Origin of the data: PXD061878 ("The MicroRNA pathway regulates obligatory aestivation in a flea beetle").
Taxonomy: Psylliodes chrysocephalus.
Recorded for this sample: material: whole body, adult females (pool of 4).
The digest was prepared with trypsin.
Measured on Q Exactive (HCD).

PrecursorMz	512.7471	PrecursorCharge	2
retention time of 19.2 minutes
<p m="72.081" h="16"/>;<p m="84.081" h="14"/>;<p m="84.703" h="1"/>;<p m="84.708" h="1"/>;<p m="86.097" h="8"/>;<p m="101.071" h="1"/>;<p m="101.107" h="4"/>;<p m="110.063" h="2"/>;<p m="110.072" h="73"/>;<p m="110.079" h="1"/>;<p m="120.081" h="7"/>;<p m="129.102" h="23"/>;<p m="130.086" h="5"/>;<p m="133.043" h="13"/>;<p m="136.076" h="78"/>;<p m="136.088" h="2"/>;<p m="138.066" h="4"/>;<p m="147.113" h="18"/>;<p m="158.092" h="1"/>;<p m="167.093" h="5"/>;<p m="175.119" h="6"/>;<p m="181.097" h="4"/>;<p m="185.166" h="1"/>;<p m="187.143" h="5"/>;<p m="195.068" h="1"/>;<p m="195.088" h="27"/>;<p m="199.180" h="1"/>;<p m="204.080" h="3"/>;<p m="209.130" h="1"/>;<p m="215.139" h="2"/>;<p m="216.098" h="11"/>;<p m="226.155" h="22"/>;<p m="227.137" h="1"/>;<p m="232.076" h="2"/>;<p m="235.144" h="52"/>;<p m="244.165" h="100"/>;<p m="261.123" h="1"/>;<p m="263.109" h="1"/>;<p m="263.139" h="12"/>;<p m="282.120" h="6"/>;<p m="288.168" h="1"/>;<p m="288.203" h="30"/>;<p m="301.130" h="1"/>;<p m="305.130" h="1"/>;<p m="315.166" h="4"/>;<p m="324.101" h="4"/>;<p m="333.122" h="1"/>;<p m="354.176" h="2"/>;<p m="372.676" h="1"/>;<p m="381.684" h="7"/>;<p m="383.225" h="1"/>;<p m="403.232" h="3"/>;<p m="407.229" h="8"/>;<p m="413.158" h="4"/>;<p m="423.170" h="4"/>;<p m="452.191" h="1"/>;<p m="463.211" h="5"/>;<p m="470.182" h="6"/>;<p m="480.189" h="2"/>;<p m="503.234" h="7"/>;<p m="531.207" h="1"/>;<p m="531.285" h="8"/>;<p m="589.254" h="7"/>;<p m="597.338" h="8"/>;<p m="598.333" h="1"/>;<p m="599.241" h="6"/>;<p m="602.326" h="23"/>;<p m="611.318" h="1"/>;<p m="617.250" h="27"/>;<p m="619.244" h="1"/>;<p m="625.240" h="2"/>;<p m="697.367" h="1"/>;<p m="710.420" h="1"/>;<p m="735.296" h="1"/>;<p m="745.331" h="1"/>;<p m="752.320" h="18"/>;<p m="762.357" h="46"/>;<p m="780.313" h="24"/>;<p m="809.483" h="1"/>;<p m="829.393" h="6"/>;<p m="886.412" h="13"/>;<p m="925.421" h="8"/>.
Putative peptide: VYC[Carbamidomethyl]AQDLR
Est. probability: 0.99
Theoretical neutral mass: 1023.4808 Da; Precursor error: -1.1 ppm; Bond coverage: 7 of 7; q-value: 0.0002; Residues whose order the peaks leave open: none
Identified fragments: immonium V at 72.081; immonium L/I at 86.097; immonium Q at 101.071; immonium C(cam) at 133.043; immonium Y at 136.076; y1-NH3 at 158.092; y1 at 175.119; a2 at 235.144; b2 at 263.139; y2 at 288.203; y6-H2O^2 at 372.676; y6^2 at 381.684; y3 at 403.232; b3 at 423.170; y7^2 at 463.211; y4 at 531.285; y5 at 602.326; y6-NH3 at 745.331; y6 at 762.357; y7 at 925.421